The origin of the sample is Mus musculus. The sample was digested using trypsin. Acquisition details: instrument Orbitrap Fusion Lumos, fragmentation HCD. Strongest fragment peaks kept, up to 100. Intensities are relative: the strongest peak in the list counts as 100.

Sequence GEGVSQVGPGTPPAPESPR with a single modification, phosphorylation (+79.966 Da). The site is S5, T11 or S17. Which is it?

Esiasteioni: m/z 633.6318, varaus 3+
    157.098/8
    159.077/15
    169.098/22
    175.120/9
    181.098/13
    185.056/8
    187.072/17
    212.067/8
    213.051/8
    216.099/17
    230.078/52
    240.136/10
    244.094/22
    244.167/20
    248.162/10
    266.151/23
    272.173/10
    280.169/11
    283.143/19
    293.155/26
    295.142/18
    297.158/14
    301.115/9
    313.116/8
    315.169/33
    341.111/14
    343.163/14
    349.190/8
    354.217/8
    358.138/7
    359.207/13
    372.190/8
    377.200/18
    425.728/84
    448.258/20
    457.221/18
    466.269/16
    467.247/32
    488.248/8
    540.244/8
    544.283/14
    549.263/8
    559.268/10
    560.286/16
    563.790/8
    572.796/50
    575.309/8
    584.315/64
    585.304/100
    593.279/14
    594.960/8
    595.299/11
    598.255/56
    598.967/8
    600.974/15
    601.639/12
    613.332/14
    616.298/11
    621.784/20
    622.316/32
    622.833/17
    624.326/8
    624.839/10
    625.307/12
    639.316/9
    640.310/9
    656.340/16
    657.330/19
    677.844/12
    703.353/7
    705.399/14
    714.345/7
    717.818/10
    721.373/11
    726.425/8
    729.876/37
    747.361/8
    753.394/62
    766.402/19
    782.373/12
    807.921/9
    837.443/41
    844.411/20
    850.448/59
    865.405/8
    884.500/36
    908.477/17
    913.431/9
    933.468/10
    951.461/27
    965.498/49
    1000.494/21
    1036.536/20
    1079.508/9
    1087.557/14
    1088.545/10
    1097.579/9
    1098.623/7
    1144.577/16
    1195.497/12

On the basis of y12++ at 621.784, b7 at 657.330 and b8 at 714.345, the site that fits is T11, not S5. Localization to T11 is in line with y8++ at 425.728, y5 at 585.304 and y7 at 753.394; localization to S17 is not. Modified at T11: GEGVSQVGPGT(ph)PPAPESPR.

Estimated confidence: 99%
Peak assignments:
mz,ion
157.098,GV internal
159.077,a2
169.098,PA internal
175.120,y1
187.072,b2
216.099,a3
244.094,b3
266.151,PPA internal
272.173,y2
293.155,y5++
315.169,a4
343.163,b4
359.207,y3
372.190,GVSQ internal
377.200,y7++
425.728,y8++
467.247,y9-H3PO4++
488.248,y4
540.244,b6-H2O
544.283,y11-H3PO4++
572.796,y12-H3PO4++
585.304,y5
600.974,prec-H3PO4+++
621.784,y12++
639.316,b7-H2O
656.340,y6
657.330,b7
714.345,b8
729.876,y15-H3PO4++
753.394,y7
807.921,y17-H3PO4++
850.448,y8
951.461,b11-H3PO4
1087.557,y11-H3PO4
1144.577,y12-H3PO4